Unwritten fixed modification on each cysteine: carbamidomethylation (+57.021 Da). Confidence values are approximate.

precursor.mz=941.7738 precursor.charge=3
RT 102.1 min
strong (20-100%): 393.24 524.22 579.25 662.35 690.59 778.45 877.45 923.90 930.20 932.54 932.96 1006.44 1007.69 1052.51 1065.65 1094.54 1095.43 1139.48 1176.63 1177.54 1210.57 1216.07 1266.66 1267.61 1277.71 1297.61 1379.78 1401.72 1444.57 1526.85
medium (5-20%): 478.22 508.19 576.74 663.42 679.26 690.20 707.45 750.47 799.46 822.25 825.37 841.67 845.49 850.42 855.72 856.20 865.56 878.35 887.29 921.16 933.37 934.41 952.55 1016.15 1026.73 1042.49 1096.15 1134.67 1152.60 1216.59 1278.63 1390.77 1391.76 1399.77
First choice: [Gln->pyro-Glu]-QSRPLNVSSISNLFSASDDDKADSMR
Est. probability: 0.99
PTMs: cyclisation to pyroglutamate on the N-terminus
Molecular formula: C116H187N35O45S
Monoisotopic mass: 2822.3141 Da
Precursor error: -5.1 ppm
Bond coverage: 16 of 25
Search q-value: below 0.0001
From protein: BRK domain-containing protein (AB1Y20_013409, A0AB34IFQ7)
Neutral mass: 2822.300 Da
What each peak is: 393.24 (y3), 508.19 (y4), 579.25 (y5), 707.45 (y6), 1052.51 (y9), 1139.48 (y10), 1210.57 (y11), 1297.61 (y12), 1444.57 (y13), 679.26 (b6), 778.45 (b7), 865.56 (b8), 952.55 (b9), 1065.65 (b10), 1152.60 (b11), 1266.66 (b12), 1379.78 (b13), 690.59 (b13++), 1526.85 (b14), 1216.07 (b23++), 662.35 (b6-NH3), 1134.67 (b11-H2O), 877.45 (b17-H2O++), 750.47 (a7), 663.42 (b6-NH3 iso1), 1267.61 (b12 iso1)

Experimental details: This one is from Prymnesium parvum. The peptides result from digestion with trypsin. Spectra were acquired by CID fragmentation; the instrument was Orbitrap Fusion. Fragment m/z values are accurate only to about 0.5.